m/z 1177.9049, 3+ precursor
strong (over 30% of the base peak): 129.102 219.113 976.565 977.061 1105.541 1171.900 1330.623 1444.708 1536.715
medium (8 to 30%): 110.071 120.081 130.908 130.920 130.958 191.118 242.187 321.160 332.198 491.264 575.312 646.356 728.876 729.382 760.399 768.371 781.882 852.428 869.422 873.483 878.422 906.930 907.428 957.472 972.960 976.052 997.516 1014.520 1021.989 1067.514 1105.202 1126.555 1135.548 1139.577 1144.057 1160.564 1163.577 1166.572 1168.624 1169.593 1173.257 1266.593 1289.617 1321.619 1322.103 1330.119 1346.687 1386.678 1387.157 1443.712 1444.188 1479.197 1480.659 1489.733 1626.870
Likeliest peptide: AFLKDANLQEDMELHGMVSLYEKTYNGLACK (high)
Modifications: none | Formula: C155H243N39O49S3 | Calculated mass: 3530.6884 Da | Share of listed intensity explained: 53% | Bond coverage: 19 of 30 | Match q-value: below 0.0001
Peak identities:
110.071 imm(H)
120.081 imm(F)
129.102 y1-H2O
191.118 a2
219.113 b2
321.160 y3
332.198 b3
491.264 y5
575.312 b5
646.356 b6
760.399 b7
768.371 y7
869.422 y8
873.483 b8
878.422 b15²⁺
906.930 b16²⁺
907.428 b16²⁺ 13C
957.472 y17²⁺
997.516 y9
1021.989 b18²⁺
1067.514 y28³⁺
1105.202 y29³⁺
1105.541 y29³⁺ 13C
1126.555 y10
1135.548 y20-NH3²⁺
1144.057 y20²⁺
1171.900 precursor-H2O³⁺
1289.617 y11
1321.619 y23-NH3²⁺
1330.119 y23²⁺
1330.623 y23²⁺ 13C
1479.197 y26²⁺
1489.733 y13
1536.715 y27²⁺

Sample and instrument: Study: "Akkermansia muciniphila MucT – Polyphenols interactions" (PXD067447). The sample is from Akkermansia muciniphila ATCC BAA-835. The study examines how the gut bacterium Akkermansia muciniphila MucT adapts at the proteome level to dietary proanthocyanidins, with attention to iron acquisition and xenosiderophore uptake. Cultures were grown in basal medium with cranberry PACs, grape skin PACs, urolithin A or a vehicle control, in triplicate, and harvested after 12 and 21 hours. Sample conditions: strain: MucT (ATCC BAA-835); material: cells; medium: basal medium; treatment: vehicle control; time: 12 h. Protease: trypsin. The peptide ions were fragmented by HCD; the mass spectrometer was Orbitrap Exploris 480.